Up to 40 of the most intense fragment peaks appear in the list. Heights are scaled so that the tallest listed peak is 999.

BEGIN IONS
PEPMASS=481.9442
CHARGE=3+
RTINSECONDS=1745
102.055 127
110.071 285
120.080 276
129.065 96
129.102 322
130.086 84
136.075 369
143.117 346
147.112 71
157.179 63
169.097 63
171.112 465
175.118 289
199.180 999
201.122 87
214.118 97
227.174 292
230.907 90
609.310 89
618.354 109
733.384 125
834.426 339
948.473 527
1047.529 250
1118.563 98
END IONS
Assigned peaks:
imm(E) 102.055
int VA-CO 143.117
int VA 171.112
y1 175.118
a2 199.180
int VN 214.118
b2 227.174
y5 618.354
y6 733.384
y7 834.426
y8 948.473
y9 1047.529
y10 1118.563
Top candidate: LIVAVNTDESVKR (near certain)
Theoretical neutral mass: 1442.8093 Da; Mass error: +1.0 ppm; Share of listed intensity explained: 68%; Bonds covered: 8 of 12; Protein: Bifunctional protein HldE (hldE, A5F5J2); Species: Vibrio cholerae; Neutral mass: 1442.811 Da; Order taken from the database: E9-K12

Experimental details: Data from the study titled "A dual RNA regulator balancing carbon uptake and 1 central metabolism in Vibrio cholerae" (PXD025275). Source organism: Vibrio cholerae O1 biovar El Tor str. N16961. Sample details: material: cell lysate immunoprecipitate; genotype: wild type with empty vector control; treatment: anti-FLAG pull-down; medium: LB; time: mid-log phase. Protease: trypsin. Fragmentation: HCD; instrument: Q Exactive Plus.